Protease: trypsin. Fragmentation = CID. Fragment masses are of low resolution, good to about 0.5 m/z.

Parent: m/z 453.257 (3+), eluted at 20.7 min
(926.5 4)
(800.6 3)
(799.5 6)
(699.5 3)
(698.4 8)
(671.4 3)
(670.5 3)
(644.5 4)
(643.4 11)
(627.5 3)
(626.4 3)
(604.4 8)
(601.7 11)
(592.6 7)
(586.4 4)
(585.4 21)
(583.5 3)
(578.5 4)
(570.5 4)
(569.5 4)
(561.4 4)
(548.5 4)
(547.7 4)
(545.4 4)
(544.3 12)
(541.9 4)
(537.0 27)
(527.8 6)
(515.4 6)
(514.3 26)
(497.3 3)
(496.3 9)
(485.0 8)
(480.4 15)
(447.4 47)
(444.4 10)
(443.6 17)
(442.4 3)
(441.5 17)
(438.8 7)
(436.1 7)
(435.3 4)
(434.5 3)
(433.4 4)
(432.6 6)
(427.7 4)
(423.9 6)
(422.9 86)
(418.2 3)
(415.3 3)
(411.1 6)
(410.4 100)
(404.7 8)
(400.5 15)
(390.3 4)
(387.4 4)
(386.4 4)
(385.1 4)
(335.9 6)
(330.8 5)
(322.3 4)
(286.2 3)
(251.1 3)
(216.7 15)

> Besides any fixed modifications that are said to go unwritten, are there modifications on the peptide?
No modification to report.

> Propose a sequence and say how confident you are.
ERIDAIVERTR (very high, 99%)

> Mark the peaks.
216.7 (y3^2) | 561.4 (y4) | 330.8 (y5^2) | 387.4 (y6^2) | 422.9 (y7^2) | 480.4 (y8^2) | 537.0 (y9^2) | 410.4 (y10^3) | 286.2 (b2) | 514.3 (b4) | 585.4 (b5) | 698.4 (b6) | 926.5 (b8) | 541.9 (b9^2) | 544.3 (y4-17) | 643.4 (y5-17) | 496.3 (b4-18) | 447.4 (precursor-18^3) | 515.4 (b4 isotope) | 545.4 (y4-17 isotope) | 586.4 (b5 isotope) | 644.5 (y5-17 isotope) | 699.5 (b6 isotope)

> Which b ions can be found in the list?
b2, b4, b5, b6, b8 and b9.

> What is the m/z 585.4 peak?
Ion: b5. m/z: 585.4. Corresponds to the first 5 residues (ERIDA), charge 1+.

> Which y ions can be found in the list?
y3, y4, y5, y6, y7, y8, y9 and y10.

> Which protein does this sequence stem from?
Malate dehydrogenase (mdh, P49814), residues 205 to 215.